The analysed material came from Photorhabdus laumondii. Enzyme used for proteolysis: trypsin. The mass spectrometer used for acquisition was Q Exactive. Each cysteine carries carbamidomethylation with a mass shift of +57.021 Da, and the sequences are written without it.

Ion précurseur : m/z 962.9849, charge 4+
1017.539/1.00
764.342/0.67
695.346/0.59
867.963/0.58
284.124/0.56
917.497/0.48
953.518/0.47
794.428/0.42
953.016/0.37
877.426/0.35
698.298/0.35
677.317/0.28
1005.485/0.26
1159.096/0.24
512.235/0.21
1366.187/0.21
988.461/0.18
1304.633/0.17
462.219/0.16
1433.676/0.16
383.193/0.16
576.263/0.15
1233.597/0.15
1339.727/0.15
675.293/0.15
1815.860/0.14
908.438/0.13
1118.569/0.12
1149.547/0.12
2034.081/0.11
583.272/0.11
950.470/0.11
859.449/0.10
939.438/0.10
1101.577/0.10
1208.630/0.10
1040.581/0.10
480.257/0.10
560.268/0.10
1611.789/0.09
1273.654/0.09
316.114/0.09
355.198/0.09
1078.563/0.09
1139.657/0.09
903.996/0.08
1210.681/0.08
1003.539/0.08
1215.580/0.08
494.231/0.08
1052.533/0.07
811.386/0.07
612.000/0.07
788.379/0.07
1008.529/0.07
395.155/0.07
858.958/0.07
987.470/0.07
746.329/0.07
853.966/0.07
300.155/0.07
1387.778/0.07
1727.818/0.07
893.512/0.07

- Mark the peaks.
  462.219 [y4], 576.263 [y5], 677.317 [y6], 764.342 [y7], 877.426 [y8], 1005.485 [y9], 1118.569 [y10], 1233.597 [y11], 1304.633 [y12], 1433.676 [y13], 1815.860 [y17], 908.438 [y17++], 480.257 [b4], 695.346 [b6], 950.470 [b9], 1078.563 [b10], 1387.778 [b13], 794.428 [b15++], 867.963 [b16++], 917.497 [b17++], 612.000 [b17+++], 953.016 [b18++], 2034.081 [b19], 1017.539 [b19++], 1101.577 [b21++], 1159.096 [b22++], 1208.630 [b23++], 1366.187 [b26++], 316.114 [y3-H2O], 746.329 [y7-H2O], 987.470 [y9-H2O], 988.461 [y9-NH3], 858.958 [b16-H2O++], 1008.529 [b19-H2O++], 284.124 [int(PAD)], 300.155 [int(VAE)], 383.193 [int(PADV)], 512.235 [int(PADVE)], 583.272 [int(PADVEA)], 859.449 [b16-H2O++ isotope], 953.518 [b18++ isotope]

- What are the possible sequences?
  LTHQSQPGTKPIVAEFVAEPADVEADIQISTNKEDA
ID confidence: 99%
Other candidates: none

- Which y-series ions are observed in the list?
  y4, y5, y6, y7, y8, y9, y10, y11, y12, y13 and y17.

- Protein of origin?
  Acetyl-coenzyme A carboxylase carboxyl transferase subunit beta (accD, Q7N2B5), residues 279 to 314.